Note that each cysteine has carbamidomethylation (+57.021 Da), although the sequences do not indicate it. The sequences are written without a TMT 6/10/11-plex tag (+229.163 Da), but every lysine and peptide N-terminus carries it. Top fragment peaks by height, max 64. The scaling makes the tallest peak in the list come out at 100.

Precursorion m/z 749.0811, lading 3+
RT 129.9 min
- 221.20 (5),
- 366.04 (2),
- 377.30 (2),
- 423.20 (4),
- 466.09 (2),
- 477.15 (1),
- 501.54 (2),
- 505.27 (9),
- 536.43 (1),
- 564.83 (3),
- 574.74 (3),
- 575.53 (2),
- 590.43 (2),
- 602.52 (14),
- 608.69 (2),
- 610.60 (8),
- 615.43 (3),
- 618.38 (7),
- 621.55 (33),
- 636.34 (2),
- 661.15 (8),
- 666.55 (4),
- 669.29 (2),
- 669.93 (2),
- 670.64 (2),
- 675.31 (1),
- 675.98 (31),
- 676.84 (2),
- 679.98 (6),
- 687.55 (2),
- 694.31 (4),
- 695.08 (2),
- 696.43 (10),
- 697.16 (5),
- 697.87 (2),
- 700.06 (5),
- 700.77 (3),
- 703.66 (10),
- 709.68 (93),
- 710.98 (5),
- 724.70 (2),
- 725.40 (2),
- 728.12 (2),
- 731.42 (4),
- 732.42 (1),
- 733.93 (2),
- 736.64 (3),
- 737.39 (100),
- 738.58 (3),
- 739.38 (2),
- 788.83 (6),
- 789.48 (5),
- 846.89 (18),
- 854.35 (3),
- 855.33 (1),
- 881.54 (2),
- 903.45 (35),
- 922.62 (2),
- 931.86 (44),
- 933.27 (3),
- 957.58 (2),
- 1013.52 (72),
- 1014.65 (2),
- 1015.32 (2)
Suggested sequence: KPVFAFATAGQDLGYTT (prob. 0.99)
Precursor mass error: +0.8 ppm
Explained intensity: 33%
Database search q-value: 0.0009
From protein: Flavodoxin-ferredoxin fusion protein (PAPYR_13542, A0ABQ8UFS8)
Location: 89-105
Organism: Paratrimastix pyriformis
Neutral mass: 2244.221 Da
Termini: one end was not made by the enzyme
Matched peaks:
* 221.20 = y2
* 423.20 = y4-H2O
* 661.15 = b8++
* 666.55 = b2-H2O
* 669.29 = y6
* 696.43 = b9++
* 846.89 = b12++
* 854.35 = y8
* 855.33 = y8 isotope
* 903.45 = b13++
* 931.86 = b14++
* 1013.52 = b15++

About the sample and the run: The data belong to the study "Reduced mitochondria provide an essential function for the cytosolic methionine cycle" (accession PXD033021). Sampled organism(s): Paratrimastix pyriformis. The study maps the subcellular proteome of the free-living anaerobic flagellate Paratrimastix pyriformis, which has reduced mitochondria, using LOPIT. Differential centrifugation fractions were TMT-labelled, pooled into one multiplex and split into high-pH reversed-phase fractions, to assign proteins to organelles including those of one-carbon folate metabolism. Sample conditions: material: cells; tmt channels: differential centrifugation subcellular fractions (LOPIT). Digestion was done with trypsin. Instrument: Orbitrap Fusion; fragmentation: CID. Fragment tolerance: 0.5 m/z.